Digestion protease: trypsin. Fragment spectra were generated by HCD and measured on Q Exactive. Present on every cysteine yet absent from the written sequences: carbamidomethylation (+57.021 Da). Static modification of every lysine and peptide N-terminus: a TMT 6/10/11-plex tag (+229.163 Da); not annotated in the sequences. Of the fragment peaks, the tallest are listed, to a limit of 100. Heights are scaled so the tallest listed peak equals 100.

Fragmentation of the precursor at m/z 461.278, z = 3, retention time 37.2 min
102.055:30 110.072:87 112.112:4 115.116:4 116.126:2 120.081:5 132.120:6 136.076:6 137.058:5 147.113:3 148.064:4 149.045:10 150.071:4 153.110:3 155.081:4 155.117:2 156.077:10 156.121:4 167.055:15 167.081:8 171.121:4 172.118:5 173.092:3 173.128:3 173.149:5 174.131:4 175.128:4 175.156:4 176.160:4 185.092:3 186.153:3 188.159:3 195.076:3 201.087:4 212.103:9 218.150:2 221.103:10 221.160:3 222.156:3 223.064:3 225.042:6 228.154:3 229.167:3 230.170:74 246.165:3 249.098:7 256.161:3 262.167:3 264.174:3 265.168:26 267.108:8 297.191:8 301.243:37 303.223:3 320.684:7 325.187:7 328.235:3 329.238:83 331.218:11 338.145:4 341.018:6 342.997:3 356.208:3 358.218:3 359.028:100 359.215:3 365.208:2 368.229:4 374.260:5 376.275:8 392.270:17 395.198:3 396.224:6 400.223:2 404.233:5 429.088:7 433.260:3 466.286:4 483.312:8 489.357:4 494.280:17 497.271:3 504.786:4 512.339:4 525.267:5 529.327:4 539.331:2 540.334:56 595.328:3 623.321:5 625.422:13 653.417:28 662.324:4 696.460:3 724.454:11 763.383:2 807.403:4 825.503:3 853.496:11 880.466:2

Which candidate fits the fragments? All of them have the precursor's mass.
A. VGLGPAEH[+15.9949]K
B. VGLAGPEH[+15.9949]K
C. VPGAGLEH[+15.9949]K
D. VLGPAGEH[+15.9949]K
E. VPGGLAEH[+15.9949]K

E
How many b and y ions match? 8 for A, 6 for B, 7 for C, 6 for D and 10 for E.

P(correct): 0.90
Peak identities: H immonium at 110.072; b1 at 329.238; whole tag at 230.170; b4 at 540.334; a1 at 301.243; E immonium at 102.055; b5 at 653.417; y2++ at 265.168; a5 at 625.422; b6 at 724.454; b7 at 853.496; internal PGG at 212.103; b3 at 483.312; y1 at 376.275; internal PGGL at 325.187; y3-H2O++ at 320.684; internal PGGLA at 396.224; internal PGGLAE at 525.267; a4 at 512.339; y2 at 529.327; a6 at 696.460; a7 at 825.503; y4++ at 365.208